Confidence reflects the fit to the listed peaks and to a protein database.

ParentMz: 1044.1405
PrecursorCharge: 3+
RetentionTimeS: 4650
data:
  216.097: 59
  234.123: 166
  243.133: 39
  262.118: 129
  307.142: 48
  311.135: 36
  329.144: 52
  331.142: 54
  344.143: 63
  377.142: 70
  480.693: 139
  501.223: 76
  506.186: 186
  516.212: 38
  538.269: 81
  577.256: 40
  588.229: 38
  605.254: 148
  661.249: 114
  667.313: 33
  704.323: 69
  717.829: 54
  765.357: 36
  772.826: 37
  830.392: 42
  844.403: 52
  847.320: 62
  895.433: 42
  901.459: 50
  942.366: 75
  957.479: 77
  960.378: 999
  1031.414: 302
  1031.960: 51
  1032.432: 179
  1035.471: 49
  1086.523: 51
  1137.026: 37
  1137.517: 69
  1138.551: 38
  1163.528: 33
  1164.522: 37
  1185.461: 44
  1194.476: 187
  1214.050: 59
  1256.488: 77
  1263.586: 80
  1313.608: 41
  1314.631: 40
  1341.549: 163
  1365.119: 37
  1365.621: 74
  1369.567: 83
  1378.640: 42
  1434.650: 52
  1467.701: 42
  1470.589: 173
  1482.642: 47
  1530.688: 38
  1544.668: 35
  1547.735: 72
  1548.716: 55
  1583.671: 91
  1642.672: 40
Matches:
* NFDEVVTNNGKDTLIEFYAPW(+15.99)C(+57.02)GHC(+57.02)K (confidence 80%)
* NFDEVVTNNGKDTLIEFYAP(+15.99)WC(+57.02)GHC(+57.02)K (confidence 10%)
Positional isomers that this scan does not fully resolve.
Protein's organism: Nasonia vitripennis
Assigned peaks for the leading candidate: [(960.378, "y7"), (1031.414, "y8"), (1194.476, "y9"), (506.186, "b4"), (1470.589, "y11"), (234.123, "a2"), (1341.549, "y10"), (605.254, "b5"), (480.693, "y7^2+"), (262.118, "b2"), (661.249, "y5"), (1583.671, "y12"), (1263.586, "y21^2+"), (501.223, "y4"), (1547.735, "b14"), (377.142, "b3"), (704.323, "b6"), (344.143, "internal-DEV"), (1214.050, "y20^2+"), (216.097, "internal-TN"), (717.829, "b13^2+"), (1434.650, "b13"), (307.142, "y2"), (895.433, "b16^2+"), (243.133, "internal-IE"), (516.212, "y8^2+"), (1530.688, "b14-NH3"), (588.229, "b5-NH3"), (765.357, "b14-H2O^2+"), (667.313, "b12^2+"), (1163.528, "y19^2+")]

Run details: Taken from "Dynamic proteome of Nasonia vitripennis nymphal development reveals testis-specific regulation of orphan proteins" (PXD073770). This sample is of Nasonia vitripennis origin. Peptides were generated by digestion with trypsin. MS instrument: Q Exactive HF.